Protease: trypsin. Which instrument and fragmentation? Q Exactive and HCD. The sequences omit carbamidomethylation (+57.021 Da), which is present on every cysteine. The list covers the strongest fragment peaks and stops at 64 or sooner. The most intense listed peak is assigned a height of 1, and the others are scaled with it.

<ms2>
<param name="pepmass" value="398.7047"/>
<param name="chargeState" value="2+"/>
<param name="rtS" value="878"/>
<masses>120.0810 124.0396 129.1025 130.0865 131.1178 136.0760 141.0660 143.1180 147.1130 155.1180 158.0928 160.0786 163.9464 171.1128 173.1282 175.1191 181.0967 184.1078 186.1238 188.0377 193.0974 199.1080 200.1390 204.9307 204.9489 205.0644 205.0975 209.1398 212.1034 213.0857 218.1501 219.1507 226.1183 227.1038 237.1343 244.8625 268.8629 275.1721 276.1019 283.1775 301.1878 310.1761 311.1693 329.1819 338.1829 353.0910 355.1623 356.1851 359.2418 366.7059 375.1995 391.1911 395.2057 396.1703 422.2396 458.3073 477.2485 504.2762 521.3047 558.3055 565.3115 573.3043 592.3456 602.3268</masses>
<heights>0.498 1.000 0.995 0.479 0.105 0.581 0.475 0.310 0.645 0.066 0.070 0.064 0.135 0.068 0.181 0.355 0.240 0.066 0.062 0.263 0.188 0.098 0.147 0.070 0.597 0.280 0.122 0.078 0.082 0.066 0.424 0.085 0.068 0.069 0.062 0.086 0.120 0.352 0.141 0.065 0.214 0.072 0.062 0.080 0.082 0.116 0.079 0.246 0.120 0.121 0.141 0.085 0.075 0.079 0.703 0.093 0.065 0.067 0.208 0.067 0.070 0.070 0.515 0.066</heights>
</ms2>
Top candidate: GM[Oxidation]AVFGAK (confidence 0.99)
PTMs: oxidation on M2; Theoretical neutral mass: 795.3949 Da; Intensity explained: 47%; Bonds covered: 6 of 7
Labelled peaks: 147.1130 is y_1; 218.1501 is y_2; 275.1721 is y_3; 422.2396 is y_4; 521.3047 is y_5; 592.3456 is y_6; 205.0644 is b_2; 276.1019 is b_3; 129.1025 is y_1-H2O; 130.0865 is y_1-NH3; 200.1390 is y_2-H2O; 141.0660 is b_2-CH4SO; 212.1034 is b_3-CH4SO; 311.1693 is b_4-CH4SO; 366.7059 is precursor-CH4SO^2; 120.0810 is imm F; 219.1507 is y_2+i